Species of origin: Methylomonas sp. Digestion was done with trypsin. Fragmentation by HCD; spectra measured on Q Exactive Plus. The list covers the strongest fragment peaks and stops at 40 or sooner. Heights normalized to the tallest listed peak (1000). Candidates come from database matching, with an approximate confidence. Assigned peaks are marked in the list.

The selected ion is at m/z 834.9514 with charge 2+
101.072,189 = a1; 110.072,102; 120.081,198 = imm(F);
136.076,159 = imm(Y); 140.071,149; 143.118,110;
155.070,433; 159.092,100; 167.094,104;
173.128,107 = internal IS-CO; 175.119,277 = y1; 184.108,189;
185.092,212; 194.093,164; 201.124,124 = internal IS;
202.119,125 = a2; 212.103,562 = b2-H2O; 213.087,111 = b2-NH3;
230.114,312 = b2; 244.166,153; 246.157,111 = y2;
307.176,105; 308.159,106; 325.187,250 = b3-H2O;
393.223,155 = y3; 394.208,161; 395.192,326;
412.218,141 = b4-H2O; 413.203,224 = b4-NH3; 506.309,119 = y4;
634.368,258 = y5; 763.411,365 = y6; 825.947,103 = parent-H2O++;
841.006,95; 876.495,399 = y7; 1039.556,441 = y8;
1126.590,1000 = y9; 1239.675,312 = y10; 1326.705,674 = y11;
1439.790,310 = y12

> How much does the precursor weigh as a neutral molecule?
The m/z less the proton mass (1.00728), all multiplied by 2, is 1667.888 Da.

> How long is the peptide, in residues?
Its length is 14 residues.

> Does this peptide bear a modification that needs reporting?
Negative.

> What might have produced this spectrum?
QTISLSYLEQLFAR
Assignment confidence: confident, 99%

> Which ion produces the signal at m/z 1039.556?
m/z 1039.556 represents y8, namely the last 8 residues (YLEQLFAR), charge 1+.